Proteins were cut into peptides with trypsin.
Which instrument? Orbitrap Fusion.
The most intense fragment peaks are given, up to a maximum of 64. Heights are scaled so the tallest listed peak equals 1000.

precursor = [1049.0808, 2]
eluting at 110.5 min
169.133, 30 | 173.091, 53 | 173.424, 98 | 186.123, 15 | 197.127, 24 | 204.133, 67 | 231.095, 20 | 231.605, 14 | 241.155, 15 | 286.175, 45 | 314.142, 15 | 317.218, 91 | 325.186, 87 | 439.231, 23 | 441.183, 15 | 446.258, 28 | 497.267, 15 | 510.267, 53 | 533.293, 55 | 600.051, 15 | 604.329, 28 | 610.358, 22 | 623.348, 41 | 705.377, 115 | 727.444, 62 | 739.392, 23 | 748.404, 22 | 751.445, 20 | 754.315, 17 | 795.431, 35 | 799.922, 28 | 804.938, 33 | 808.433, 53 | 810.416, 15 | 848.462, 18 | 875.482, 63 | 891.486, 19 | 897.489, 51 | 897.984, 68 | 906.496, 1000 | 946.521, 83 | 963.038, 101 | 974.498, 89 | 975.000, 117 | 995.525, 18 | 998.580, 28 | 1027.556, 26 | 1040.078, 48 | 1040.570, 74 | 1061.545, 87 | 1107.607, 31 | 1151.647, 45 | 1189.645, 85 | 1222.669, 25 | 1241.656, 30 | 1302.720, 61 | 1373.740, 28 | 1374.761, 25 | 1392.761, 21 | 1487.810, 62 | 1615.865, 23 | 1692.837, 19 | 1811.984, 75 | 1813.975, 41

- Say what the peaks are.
  169.13  internal PV-CO
173.09  b2+
186.12  y2-H2O+
197.13  internal PV
204.13  y2+
286.18  b3+
317.22  y3+
325.19  internal PVQ
439.23  internal PVQN
446.26  y4+
510.27  internal PVQNA
533.29  y5+
604.33  y6+
610.36  b6+
623.35  internal PVQNAL
705.38  y7+
795.43  b8+
799.92  y16-NH3++
808.43  y16++
875.48  y9+
891.49  b9-NH3+
897.49  y18-H2O++
897.98  y18-NH3++
906.50  y18++
946.52  y10+
963.04  y19++
1040.08  prec-H2O++
1040.57  prec-NH3++
1061.55  y11+
1151.65  b11+
1189.65  y12+
1222.67  b12+
1302.72  y13+
1373.74  y14+
1374.76  b14-H2O+
1392.76  b14+
1487.81  y15+
1615.87  y16+
1811.98  y18+

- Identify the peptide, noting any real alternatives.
  TAIPVQNALKDAGITASELGK (99%)

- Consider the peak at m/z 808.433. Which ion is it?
  m/z 808.433: y16++, the last 16 residues (QNALKDAGITASELGK), charge 2+.

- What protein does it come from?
  Chaperone protein DnaK (dnaK, A0A3E2VLI7, Enterocloster citroniae), residues 287 to 307 (not unique: other genes encoding it, 1).

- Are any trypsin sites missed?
  1; cleavage was missed after K10.

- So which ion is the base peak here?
  The ion at m/z 906.496 is y18++, corresponding to the last 18 residues (PVQNALKDAGITASELGK), charge 2+.